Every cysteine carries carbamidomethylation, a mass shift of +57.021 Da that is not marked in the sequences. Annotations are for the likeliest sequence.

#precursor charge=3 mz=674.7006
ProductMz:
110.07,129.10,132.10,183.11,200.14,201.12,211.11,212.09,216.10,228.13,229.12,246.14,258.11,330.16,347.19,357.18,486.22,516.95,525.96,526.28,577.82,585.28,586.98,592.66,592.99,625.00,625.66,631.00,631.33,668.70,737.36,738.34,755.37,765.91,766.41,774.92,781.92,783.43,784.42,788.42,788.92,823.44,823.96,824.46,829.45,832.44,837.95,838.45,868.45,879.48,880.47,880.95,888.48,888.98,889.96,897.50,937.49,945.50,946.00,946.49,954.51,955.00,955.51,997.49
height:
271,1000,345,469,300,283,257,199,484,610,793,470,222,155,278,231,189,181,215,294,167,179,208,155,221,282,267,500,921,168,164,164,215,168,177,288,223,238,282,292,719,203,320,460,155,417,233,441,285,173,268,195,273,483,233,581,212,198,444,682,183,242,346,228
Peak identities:
132.10 y(1)
246.14 y(2)
347.19 y(3)
755.37 y(7)
868.45 y(8)
997.49 y(9)
955.00 y(17)^2
228.13 b(2)
357.18 b(3)
486.22 b(4)
585.28 b(5)
784.42 b(7)
897.50 b(8)
577.82 b(10)^2
788.92 b(14)^2
838.45 b(15)^2
888.98 b(16)^2
946.00 b(17)^2
229.12 y(2)-17
330.16 y(3)-17
737.36 y(7)-18
738.34 y(7)-17
824.46 y(15)-18^2
946.49 y(17)-17^2
211.11 b(2)-17
766.41 b(7)-18
879.48 b(8)-18
829.45 b(15)-18^2
937.49 b(17)-17^2
200.14 a(2)
668.70 precursor-18^3
183.11 internal-VT-18
201.12 internal-VT
216.10 internal-TN
110.07 imm(H)
955.51 y(17)^2+i
Best hit: LNEQ[+0.9840]VKAIKELGDHVTNL (0.95)
Chemical formula: C88H148N24O30
Monoisotopic mass: 2021.0793 Da
Error: +0.3 ppm
Share of listed intensity explained: 59%
Protein's organism: Homo sapiens
Neutral mass: 2021.080 Da
Order not fixed by the main ion series: K6-A7, G12-H14

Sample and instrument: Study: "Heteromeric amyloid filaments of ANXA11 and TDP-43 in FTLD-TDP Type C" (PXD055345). Taxon: Homo sapiens. Proteins were cut into peptides with chymotrypsin. The instrument in this experiment was Q Exactive Plus; ions were fragmented by HCD.